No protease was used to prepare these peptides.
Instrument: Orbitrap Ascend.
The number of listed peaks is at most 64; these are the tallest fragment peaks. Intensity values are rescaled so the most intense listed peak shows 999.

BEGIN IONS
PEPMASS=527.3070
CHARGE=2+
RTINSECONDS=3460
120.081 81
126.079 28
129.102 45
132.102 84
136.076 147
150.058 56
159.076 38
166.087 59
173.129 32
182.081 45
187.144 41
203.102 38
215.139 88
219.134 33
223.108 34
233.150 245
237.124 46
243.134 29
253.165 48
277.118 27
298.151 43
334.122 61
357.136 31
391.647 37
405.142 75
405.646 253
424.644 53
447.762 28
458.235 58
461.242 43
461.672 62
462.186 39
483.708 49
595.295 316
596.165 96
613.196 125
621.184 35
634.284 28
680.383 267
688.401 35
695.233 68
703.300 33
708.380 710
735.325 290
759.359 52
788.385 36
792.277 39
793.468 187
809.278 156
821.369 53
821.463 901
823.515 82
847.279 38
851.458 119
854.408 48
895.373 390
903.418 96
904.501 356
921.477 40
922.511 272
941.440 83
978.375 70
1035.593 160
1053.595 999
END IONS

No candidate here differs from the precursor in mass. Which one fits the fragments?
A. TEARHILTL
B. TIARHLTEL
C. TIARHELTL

A: TEARHILTL. Matched b and y ions per candidate: 9 for A, 4 for B and 6 for C.

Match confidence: 99%
Peak assignments:
132.102 → y1
233.150 → y2
823.515 → y7
458.235 → b4
595.295 → b5
298.151 → b5++
708.380 → b6
821.463 → b7
922.511 → b8
215.139 → y2-H2O
904.501 → b8-H2O
203.102 → a2
680.383 → a6
793.468 → a7